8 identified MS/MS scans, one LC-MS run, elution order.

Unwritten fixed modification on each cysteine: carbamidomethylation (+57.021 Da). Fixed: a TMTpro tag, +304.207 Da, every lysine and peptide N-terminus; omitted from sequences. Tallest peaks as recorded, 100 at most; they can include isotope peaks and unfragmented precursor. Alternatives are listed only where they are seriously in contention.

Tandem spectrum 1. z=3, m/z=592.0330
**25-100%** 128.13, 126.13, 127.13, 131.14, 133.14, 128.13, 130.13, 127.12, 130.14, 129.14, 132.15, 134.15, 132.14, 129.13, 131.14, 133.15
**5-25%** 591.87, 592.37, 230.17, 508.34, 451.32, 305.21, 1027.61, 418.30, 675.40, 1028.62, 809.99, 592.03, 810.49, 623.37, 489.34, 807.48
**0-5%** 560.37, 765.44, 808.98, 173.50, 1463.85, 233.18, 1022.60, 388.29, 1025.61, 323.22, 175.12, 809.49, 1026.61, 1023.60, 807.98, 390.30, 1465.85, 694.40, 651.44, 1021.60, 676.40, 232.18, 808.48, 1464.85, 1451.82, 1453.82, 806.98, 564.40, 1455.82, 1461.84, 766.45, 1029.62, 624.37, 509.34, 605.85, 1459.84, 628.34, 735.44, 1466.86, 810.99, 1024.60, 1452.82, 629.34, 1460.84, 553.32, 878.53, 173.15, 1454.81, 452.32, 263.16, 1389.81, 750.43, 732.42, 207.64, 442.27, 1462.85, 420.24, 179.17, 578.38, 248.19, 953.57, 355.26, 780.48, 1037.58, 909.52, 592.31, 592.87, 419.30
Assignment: KQEESLK
How sure: 0.90
Close rivals: none
Marked peaks: {"126.13": "reporter", "127.12": "reporter", "127.13": "reporter", "128.13": "reporter", "128.13": "reporter", "129.13": "reporter", "129.14": "reporter", "130.13": "reporter", "130.14": "reporter", "131.14": "reporter", "131.14": "reporter", "132.14": "reporter", "132.15": "reporter", "133.14": "reporter", "133.15": "reporter", "134.15": "reporter", "305.21": "whole tag", "451.32": "y1", "452.32": "y1 iso1", "564.40": "y2", "592.03": "p^3", "605.85": "b5^2", "651.44": "y3", "780.48": "y4", "909.52": "y5", "1037.58": "y6"}

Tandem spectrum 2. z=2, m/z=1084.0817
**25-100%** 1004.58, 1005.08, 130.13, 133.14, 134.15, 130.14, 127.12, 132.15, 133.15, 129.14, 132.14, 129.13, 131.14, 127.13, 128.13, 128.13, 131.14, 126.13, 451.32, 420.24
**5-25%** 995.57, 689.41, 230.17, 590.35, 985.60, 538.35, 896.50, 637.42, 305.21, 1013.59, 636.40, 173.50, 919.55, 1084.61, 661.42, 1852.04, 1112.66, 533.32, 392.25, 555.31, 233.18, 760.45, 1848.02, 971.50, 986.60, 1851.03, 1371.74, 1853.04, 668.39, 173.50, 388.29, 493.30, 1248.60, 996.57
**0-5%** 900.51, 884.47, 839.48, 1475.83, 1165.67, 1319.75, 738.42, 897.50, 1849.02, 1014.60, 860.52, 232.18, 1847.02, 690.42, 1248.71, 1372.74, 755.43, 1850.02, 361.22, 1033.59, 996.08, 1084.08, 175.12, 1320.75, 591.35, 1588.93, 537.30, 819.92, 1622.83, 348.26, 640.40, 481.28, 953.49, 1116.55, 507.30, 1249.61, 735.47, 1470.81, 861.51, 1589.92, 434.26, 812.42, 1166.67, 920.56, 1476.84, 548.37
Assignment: SYLSESYNPSVGQK
How sure: 0.99
Close rivals: none
Marked peaks: {"126.13": "reporter", "127.12": "reporter", "127.13": "reporter", "128.13": "reporter", "128.13": "reporter", "129.13": "reporter", "129.14": "reporter", "130.13": "reporter", "130.14": "reporter", "131.14": "reporter", "131.14": "reporter", "132.14": "reporter", "132.15": "reporter", "133.14": "reporter", "133.15": "reporter", "134.15": "reporter", "305.21": "whole tag", "392.25": "b1", "451.32": "y1", "537.30": "b2-H2O", "555.31": "b2", "636.40": "y3", "640.40": "a3", "668.39": "b3", "735.47": "y4", "755.43": "b4", "884.47": "b5", "919.55": "y6", "920.56": "y6 iso1", "953.49": "b6-H2O", "971.50": "b6", "1033.59": "y7", "1084.08": "p^2", "1116.55": "b7-H2O", "1248.60": "b8", "1249.61": "b8 iso1"}

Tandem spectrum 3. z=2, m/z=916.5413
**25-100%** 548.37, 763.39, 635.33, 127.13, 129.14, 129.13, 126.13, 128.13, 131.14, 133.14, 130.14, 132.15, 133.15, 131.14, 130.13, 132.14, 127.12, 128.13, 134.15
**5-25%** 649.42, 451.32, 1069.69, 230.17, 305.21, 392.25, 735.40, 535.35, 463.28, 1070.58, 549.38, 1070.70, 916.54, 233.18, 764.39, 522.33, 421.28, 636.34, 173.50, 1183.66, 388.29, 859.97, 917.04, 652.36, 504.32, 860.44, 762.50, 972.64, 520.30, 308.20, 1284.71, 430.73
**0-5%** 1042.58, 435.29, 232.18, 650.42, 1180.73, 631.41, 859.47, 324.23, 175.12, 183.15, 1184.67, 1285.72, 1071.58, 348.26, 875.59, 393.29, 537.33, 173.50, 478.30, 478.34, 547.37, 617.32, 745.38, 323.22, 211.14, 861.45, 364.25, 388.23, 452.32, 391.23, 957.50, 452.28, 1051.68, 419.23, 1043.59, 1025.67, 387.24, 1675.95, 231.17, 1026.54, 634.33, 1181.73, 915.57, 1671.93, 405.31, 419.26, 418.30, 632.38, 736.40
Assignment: SAGDQPPLLTPK
How sure: 0.99
Close rivals: none
Marked peaks: {"126.13": "reporter", "127.12": "reporter", "127.13": "reporter", "128.13": "reporter", "128.13": "reporter", "129.13": "reporter", "129.14": "reporter", "130.13": "reporter", "130.14": "reporter", "131.14": "reporter", "131.14": "reporter", "132.14": "reporter", "132.15": "reporter", "133.14": "reporter", "133.15": "reporter", "134.15": "reporter", "183.15": "internal-PL-CO", "211.14": "internal-PL", "305.21": "whole tag", "308.20": "internal-PPL", "324.23": "internal-PLL", "364.25": "a1", "392.25": "b1", "421.28": "internal-PPLL", "435.29": "a2", "451.32": "y1", "452.32": "y1 iso1", "463.28": "b2", "520.30": "b3", "522.33": "internal-PPLLT", "535.35": "y7^2", "548.37": "y2", "549.38": "y2 iso1", "617.32": "b4-H2O", "631.41": "y3-H2O", "635.33": "b4", "636.34": "b4 iso1", "649.42": "y3", "650.42": "y3 iso1", "735.40": "a5", "736.40": "a5 iso1", "745.38": "b5-H2O", "762.50": "y4", "763.39": "b5", "764.39": "b5 iso1", "860.44": "b6", "861.45": "b6 iso1", "875.59": "y5", "916.54": "p^2", "917.04": "p^2 iso1", "957.50": "b7", "972.64": "y6", "1042.58": "a8", "1043.59": "a8 iso1", "1051.68": "y7-H2O", "1069.69": "y7", "1070.58": "b8", "1070.70": "y7 iso1", "1071.58": "b8 iso1", "1180.73": "y8-NH3", "1181.73": "y8-NH3 iso1", "1183.66": "b9", "1184.67": "b9 iso1", "1284.71": "b10", "1285.72": "b10 iso1"}

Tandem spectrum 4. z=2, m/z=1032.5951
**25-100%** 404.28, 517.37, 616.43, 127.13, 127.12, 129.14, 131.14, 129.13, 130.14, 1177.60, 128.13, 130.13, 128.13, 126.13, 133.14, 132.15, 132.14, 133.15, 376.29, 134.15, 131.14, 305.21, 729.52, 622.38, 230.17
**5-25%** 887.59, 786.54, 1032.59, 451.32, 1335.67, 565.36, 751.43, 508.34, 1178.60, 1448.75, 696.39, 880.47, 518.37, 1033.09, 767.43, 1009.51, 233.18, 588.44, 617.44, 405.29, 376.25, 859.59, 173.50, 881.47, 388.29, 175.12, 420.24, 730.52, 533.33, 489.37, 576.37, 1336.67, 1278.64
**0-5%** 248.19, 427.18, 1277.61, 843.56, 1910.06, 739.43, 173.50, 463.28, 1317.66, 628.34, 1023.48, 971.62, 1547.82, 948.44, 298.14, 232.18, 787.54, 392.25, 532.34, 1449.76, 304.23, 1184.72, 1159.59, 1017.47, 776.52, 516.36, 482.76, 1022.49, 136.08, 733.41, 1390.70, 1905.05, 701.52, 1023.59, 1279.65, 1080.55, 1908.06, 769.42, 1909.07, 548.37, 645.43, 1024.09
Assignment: VIVLGTPAEEEGGGK
How sure: 0.99
Close rivals: none
Marked peaks: {"126.13": "reporter", "127.12": "reporter", "127.13": "reporter", "128.13": "reporter", "128.13": "reporter", "129.13": "reporter", "129.14": "reporter", "130.13": "reporter", "130.14": "reporter", "131.14": "reporter", "131.14": "reporter", "132.14": "reporter", "132.15": "reporter", "133.14": "reporter", "133.15": "reporter", "134.15": "reporter", "298.14": "internal-PAE", "305.21": "whole tag", "376.29": "a1", "404.28": "b1", "405.29": "b1 iso1", "427.18": "internal-PAEE", "451.32": "y1", "489.37": "a2", "508.34": "y2", "517.37": "b2", "518.37": "b2 iso1", "565.36": "y3", "588.44": "a3", "616.43": "b3", "617.44": "b3 iso1", "622.38": "y4", "701.52": "a4", "729.52": "b4", "730.52": "b4 iso1", "733.41": "y5-H2O", "751.43": "y5", "786.54": "b5", "787.54": "b5 iso1", "859.59": "a6", "880.47": "y6", "881.47": "y6 iso1", "887.59": "b6", "1009.51": "y7", "1023.59": "p-H2O^2", "1024.09": "p-H2O^2 iso1", "1032.59": "p^2", "1033.09": "p^2 iso1", "1080.55": "y8", "1159.59": "y9-H2O", "1177.60": "y9", "1178.60": "y9 iso1", "1184.72": "b9", "1278.64": "y10", "1279.65": "y10 iso1", "1317.66": "y11-H2O", "1335.67": "y11", "1336.67": "y11 iso1", "1448.75": "y12", "1449.76": "y12 iso1", "1547.82": "y13"}

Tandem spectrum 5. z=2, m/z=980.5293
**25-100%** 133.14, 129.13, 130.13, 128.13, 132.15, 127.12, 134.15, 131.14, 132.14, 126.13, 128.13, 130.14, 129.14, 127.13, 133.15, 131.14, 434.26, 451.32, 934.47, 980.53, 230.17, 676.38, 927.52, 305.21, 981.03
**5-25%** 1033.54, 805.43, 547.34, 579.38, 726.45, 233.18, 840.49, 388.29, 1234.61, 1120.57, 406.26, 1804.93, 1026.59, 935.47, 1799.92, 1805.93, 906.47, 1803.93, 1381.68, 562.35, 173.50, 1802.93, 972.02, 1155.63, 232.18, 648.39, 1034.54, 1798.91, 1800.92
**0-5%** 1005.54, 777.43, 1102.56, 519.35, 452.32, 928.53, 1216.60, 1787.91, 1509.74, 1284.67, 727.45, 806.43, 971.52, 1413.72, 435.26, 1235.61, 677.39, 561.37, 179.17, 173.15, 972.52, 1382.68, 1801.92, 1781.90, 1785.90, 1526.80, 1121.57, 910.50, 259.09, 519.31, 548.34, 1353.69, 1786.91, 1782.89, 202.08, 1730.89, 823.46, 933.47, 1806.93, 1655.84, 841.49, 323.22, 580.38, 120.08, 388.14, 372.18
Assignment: ELEEEVSNFQK
How sure: 0.99
Close rivals: none
Marked peaks: {"120.08": "immonium F", "126.13": "reporter", "127.12": "reporter", "127.13": "reporter", "128.13": "reporter", "128.13": "reporter", "129.13": "reporter", "129.14": "reporter", "130.13": "reporter", "130.14": "reporter", "131.14": "reporter", "131.14": "reporter", "132.14": "reporter", "132.15": "reporter", "133.14": "reporter", "133.15": "reporter", "134.15": "reporter", "202.08": "internal-SN", "259.09": "internal-EE", "305.21": "whole tag", "372.18": "internal-LEE", "388.14": "internal-EEE", "406.26": "a1", "434.26": "b1", "435.26": "b1 iso1", "451.32": "y1", "452.32": "y1 iso1", "519.35": "a2", "547.34": "b2", "548.34": "b2 iso1", "561.37": "y2-H2O", "562.35": "y2-NH3", "579.38": "y2", "580.38": "y2 iso1", "648.39": "a3", "676.38": "b3", "677.39": "b3 iso1", "726.45": "y3", "727.45": "y3 iso1", "777.43": "a4", "805.43": "b4", "806.43": "b4 iso1", "823.46": "y4-NH3", "840.49": "y4", "841.49": "y4 iso1", "906.47": "a5", "910.50": "y5-NH3", "927.52": "y5", "928.53": "y5 iso1", "934.47": "b5", "935.47": "b5 iso1", "971.52": "p-H2O^2", "972.02": "p-NH3^2", "972.52": "p-NH3^2 iso1", "980.53": "p^2", "981.03": "p^2 iso1", "1005.54": "a6", "1026.59": "y6", "1033.54": "b6", "1034.54": "b6 iso1", "1102.56": "b7-H2O", "1120.57": "b7", "1121.57": "b7 iso1", "1155.63": "y7", "1216.60": "b8-H2O", "1234.61": "b8", "1235.61": "b8 iso1", "1284.67": "y8", "1353.69": "a9", "1381.68": "b9", "1382.68": "b9 iso1", "1413.72": "y9", "1509.74": "b10", "1526.80": "y10"}

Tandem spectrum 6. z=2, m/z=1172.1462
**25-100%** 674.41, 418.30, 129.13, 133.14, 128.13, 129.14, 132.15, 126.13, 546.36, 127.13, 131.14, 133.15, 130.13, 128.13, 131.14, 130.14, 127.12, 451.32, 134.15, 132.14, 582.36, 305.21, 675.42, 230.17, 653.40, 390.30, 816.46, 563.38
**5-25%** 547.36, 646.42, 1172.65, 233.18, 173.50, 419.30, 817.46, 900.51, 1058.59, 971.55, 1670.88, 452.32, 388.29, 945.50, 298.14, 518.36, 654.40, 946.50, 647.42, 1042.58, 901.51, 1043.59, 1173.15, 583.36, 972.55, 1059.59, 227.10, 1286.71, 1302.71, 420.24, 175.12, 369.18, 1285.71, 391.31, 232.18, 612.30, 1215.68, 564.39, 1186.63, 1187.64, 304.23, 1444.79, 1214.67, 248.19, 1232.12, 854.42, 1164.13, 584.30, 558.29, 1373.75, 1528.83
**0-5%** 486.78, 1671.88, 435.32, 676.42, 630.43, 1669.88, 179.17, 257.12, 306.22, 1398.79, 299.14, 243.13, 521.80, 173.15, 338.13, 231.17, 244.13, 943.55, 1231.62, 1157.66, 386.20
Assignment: LQQPEAASGVLEYAMK
How sure: 0.99
Close rivals: none
Marked peaks: {"126.13": "reporter", "127.12": "reporter", "127.13": "reporter", "128.13": "reporter", "128.13": "reporter", "129.13": "reporter", "129.14": "reporter", "130.13": "reporter", "130.14": "reporter", "131.14": "reporter", "131.14": "reporter", "132.14": "reporter", "132.15": "reporter", "133.14": "reporter", "133.15": "reporter", "134.15": "reporter", "227.10": "internal-PE", "243.13": "internal-LE", "244.13": "internal-SGV", "257.12": "internal-QQ", "298.14": "internal-PEA", "299.14": "internal-PEA iso1", "305.21": "whole tag", "306.22": "whole tag iso1", "369.18": "internal-PEAA", "390.30": "a1", "391.31": "a1 iso1", "418.30": "b1", "419.30": "b1 iso1", "451.32": "y1", "452.32": "y1 iso1", "518.36": "a2", "546.36": "b2", "547.36": "b2 iso1", "582.36": "y2", "583.36": "y2 iso1", "646.42": "a3", "647.42": "a3 iso1", "653.40": "y3", "654.40": "y3 iso1", "674.41": "b3", "675.42": "b3 iso1", "676.42": "b3 iso2", "816.46": "y4", "817.46": "y4 iso1", "900.51": "b5", "901.51": "b5 iso1", "943.55": "a6", "945.50": "y5", "946.50": "y5 iso1", "971.55": "b6", "972.55": "b6 iso1", "1042.58": "b7", "1043.59": "b7 iso1", "1058.59": "y6", "1059.59": "y6 iso1", "1157.66": "y7", "1186.63": "b9", "1187.64": "b9 iso1", "1214.67": "y8", "1215.68": "y8 iso1", "1285.71": "b10", "1286.71": "b10 iso1", "1398.79": "b11", "1669.88": "y13"}

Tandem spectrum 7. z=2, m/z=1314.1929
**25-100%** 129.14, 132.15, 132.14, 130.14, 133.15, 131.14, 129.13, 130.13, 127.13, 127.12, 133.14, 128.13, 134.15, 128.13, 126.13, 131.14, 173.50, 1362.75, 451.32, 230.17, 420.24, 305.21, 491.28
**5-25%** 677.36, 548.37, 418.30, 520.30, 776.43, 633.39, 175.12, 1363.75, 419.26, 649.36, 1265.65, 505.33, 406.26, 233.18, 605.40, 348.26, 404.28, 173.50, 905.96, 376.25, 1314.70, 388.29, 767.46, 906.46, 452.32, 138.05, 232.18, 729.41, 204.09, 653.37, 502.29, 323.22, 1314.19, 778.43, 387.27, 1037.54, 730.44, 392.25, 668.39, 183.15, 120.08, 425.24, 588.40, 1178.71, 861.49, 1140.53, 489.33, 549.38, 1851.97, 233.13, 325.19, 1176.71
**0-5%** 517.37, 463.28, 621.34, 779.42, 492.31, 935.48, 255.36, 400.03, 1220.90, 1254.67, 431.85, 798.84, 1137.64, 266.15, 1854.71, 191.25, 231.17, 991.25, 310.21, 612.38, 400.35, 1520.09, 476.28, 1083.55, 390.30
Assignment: DAWVFGGIDPQSGAAVVHEIVR
How sure: 0.90
Close rivals: none
Marked peaks: {"120.08": "immonium F", "126.13": "reporter", "127.12": "reporter", "127.13": "reporter", "128.13": "reporter", "128.13": "reporter", "129.13": "reporter", "129.14": "reporter", "130.13": "reporter", "130.14": "reporter", "131.14": "reporter", "131.14": "reporter", "132.14": "reporter", "132.15": "reporter", "133.14": "reporter", "133.15": "reporter", "134.15": "reporter", "175.12": "y1", "305.21": "whole tag", "387.27": "y3", "392.25": "a1", "420.24": "b1", "463.28": "a2", "491.28": "b2", "649.36": "a3", "653.37": "y5", "677.36": "b3", "776.43": "b4", "1037.54": "b7", "1137.64": "y11", "1265.65": "b9", "1314.19": "p^2", "1314.70": "p^2 iso1", "1362.75": "y13", "1363.75": "y13 iso1", "1851.97": "y18"}

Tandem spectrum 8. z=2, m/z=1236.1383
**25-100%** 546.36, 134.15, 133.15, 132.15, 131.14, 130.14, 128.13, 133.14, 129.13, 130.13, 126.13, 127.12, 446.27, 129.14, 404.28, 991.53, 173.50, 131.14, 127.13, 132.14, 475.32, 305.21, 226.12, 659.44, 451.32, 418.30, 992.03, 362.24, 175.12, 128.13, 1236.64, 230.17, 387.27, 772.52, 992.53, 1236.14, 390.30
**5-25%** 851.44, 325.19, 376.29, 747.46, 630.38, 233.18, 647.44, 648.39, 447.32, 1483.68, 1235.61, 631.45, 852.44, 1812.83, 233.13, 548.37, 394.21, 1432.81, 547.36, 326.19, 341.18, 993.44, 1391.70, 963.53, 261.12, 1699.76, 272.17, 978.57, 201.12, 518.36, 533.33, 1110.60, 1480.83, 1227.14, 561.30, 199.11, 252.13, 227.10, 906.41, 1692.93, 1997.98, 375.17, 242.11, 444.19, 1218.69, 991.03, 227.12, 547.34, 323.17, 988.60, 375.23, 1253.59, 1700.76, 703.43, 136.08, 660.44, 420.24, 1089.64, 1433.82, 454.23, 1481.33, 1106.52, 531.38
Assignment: GLAILSETEFLSCANDASIR
How sure: 0.99
Close rivals: none
Marked peaks: {"126.13": "reporter", "127.12": "reporter", "127.13": "reporter", "128.13": "reporter", "128.13": "reporter", "129.13": "reporter", "129.14": "reporter", "130.13": "reporter", "130.14": "reporter", "131.14": "reporter", "131.14": "reporter", "132.14": "reporter", "132.15": "reporter", "133.14": "reporter", "133.15": "reporter", "134.15": "reporter", "175.12": "y1", "305.21": "whole tag", "362.24": "b1", "375.23": "y3", "446.27": "y4", "447.32": "a2", "475.32": "b2", "518.36": "a3", "546.36": "b3", "547.36": "b3 iso1", "561.30": "y5", "631.45": "a4", "659.44": "b4", "660.44": "b4 iso1", "772.52": "b5", "906.41": "y8", "988.60": "b7", "993.44": "y9", "1089.64": "b8", "1106.52": "y10", "1218.69": "b9", "1227.14": "p-H2O^2", "1236.14": "p^2", "1236.64": "p^2 iso1", "1253.59": "y11", "1483.68": "y13", "1699.76": "y15", "1700.76": "y15 iso1", "1812.83": "y16"}

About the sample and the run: The sample was taken from Rattus norvegicus. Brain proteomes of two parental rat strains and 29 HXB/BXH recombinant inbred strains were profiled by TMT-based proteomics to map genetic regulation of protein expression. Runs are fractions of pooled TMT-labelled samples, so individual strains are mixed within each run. Experimental condition: material: whole brain. The proteins underwent trypsin digestion. The spectra come from Orbitrap Fusion, and fragmentation was by HCD.